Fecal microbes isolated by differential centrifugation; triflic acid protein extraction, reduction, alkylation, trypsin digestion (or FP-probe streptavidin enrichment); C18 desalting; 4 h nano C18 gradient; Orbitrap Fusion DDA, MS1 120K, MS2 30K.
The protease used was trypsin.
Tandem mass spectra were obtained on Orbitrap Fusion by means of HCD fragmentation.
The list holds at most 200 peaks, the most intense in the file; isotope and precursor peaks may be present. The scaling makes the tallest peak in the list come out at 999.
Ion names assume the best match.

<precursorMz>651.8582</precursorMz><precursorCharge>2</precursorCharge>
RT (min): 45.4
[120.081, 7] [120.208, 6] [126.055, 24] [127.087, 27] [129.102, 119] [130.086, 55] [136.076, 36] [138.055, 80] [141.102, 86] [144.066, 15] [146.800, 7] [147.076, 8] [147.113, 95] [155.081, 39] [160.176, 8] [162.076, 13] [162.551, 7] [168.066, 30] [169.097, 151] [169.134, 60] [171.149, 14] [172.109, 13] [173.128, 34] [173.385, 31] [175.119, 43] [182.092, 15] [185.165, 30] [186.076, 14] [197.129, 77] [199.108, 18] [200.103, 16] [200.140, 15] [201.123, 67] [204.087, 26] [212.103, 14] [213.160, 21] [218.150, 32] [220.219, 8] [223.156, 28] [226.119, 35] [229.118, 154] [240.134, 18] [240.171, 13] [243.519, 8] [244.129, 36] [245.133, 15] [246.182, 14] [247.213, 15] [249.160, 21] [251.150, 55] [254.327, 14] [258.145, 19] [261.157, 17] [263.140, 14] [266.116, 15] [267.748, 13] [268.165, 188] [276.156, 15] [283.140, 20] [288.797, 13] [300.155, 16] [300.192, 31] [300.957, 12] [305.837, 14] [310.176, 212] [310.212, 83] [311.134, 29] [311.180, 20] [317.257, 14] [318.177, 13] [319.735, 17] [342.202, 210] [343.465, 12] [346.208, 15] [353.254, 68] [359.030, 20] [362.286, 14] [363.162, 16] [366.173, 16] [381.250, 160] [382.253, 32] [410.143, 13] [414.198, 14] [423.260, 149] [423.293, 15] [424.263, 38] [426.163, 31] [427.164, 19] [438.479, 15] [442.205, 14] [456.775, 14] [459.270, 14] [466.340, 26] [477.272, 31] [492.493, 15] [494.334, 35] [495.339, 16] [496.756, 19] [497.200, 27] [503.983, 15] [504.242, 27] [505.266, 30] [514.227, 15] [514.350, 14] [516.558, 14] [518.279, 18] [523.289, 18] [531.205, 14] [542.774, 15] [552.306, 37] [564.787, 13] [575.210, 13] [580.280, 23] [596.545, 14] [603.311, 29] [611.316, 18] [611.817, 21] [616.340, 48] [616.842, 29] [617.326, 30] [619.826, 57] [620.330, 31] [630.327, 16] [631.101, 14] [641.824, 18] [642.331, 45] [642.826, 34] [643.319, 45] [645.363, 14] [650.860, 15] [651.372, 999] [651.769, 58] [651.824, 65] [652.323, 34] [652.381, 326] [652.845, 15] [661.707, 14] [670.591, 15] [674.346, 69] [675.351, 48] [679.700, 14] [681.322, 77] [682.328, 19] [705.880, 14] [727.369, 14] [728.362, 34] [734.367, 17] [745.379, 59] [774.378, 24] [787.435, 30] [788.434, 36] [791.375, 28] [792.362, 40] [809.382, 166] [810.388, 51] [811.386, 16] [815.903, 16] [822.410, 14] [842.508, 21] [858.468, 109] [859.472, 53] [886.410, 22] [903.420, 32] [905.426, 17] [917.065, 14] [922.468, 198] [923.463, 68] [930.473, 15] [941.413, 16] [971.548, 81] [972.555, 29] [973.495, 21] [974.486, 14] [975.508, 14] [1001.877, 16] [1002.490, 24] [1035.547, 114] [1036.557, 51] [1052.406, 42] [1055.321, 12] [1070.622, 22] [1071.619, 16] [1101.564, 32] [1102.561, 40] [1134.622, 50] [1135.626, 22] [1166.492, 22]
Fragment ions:
- y1-18, 129.10
- y1-17, 130.09
- a2, 141.10
- y1, 147.11
- b2, 169.10
- int. GAA, 200.10
- y2-18, 200.14
- y2-17, 201.12
- y2, 218.15
- a3, 240.17
- b3, 268.17
- int. PVL, 310.21
- y4, 346.21
- a4, 353.25
- b4, 381.25
- b4 13C, 382.25
- a5, 466.34
- b5, 494.33
- b5 13C, 495.34
- y10^2+, 518.28
- y6, 580.28
- y12^2+, 616.34
- y12^2+ 13C, 616.84
- y7-64, 617.33
- y7, 681.32
- y7 13C, 682.33
- y8-64, 745.38
- y8-18, 791.38
- y8-17, 792.36
- y8, 809.38
- y8 13C, 810.39
- y8 13C2, 811.39
- y9-64, 858.47
- y9-64 13C, 859.47
- y9, 922.47
- y10-64, 971.55
- y10-64 13C, 972.56
- y10, 1035.55
- y10 13C, 1036.56
- y11-64, 1070.62
- y11-64 13C, 1071.62
- y11, 1134.62
- y11 13C, 1135.63
Best candidate: APVLIQTSM(ox)GAAK
Estimated confidence: confident
Could also be: none
PTMs: oxidation on M9 | Elemental formula: C56H99N15O18S | Mass error: +0.4 ppm | Share of listed intensity explained: 33% | Backbone bonds with an ion: 10 of 12 | Measured neutral mass: 1301.702 Da